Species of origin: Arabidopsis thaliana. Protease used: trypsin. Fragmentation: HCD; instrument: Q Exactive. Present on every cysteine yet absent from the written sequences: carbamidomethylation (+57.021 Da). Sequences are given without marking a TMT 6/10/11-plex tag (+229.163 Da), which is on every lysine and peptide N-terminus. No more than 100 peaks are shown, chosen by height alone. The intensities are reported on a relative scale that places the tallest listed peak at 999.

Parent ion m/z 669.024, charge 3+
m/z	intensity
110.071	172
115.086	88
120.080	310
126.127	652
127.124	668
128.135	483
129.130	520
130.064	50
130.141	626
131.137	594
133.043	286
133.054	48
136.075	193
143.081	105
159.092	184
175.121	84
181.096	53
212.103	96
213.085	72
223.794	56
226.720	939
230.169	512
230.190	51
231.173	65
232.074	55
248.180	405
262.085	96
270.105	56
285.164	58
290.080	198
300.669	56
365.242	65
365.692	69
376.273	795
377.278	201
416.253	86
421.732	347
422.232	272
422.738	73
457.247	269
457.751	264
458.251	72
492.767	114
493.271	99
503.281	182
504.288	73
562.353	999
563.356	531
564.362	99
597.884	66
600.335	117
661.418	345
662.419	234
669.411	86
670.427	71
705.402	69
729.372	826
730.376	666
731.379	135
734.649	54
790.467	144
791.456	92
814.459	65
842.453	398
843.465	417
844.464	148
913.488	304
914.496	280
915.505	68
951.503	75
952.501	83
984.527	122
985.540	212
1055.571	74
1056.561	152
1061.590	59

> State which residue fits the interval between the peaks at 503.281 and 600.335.
The gap is 97.054, which matches proline (P), residue mass 97.053.

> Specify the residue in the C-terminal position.
Lysine, i.e. K.

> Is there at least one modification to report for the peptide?
No reportable modification.

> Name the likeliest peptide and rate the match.
WSPELAAACEVWK
How sure: 0.99

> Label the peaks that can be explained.
562.35 (y2), 729.37 (b4), 376.27 (y1), 127.12 (reporter ion), 730.38 (b4 iso1), 126.13 (reporter ion), 130.14 (reporter ion), 131.14 (reporter ion), 563.36 (y2 iso1), 129.13 (reporter ion), 230.17 (tag ion), 128.14 (reporter ion), 843.47 (b5 iso1), 842.45 (b5), 661.42 (y3), 913.49 (b6), 133.04 (C(cam) immonium), 914.50 (b6 iso1), 662.42 (y3 iso1), 377.28 (y1 iso1), 290.08 (internal CE), 159.09 (W immonium), 503.28 (b2), 844.46 (b5 iso2), 790.47 (y4), 731.38 (b4 iso2), 984.53 (b7), 600.34 (b3), 143.08 (internal AA), 564.36 (y2 iso2), 262.09 (internal CE-CO), 115.09 (internal AA-CO), 416.25 (b1), 1055.57 (b8), 504.29 (b2 iso1), 915.51 (b6 iso2), 814.46 (a5), 231.17 (tag ion iso1), 232.07 (internal AC)

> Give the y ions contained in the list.
y1, y2, y3 and y4.

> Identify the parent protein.
Ribulose bisphosphate carboxylase large chain (rbcL, O03042), residues 451 to 463.

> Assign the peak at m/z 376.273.
m/z 376.273 is y1: the last residue (K), charge 1+.

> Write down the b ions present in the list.
b1, b2, b3, b4, b5, b6, b7 and b8.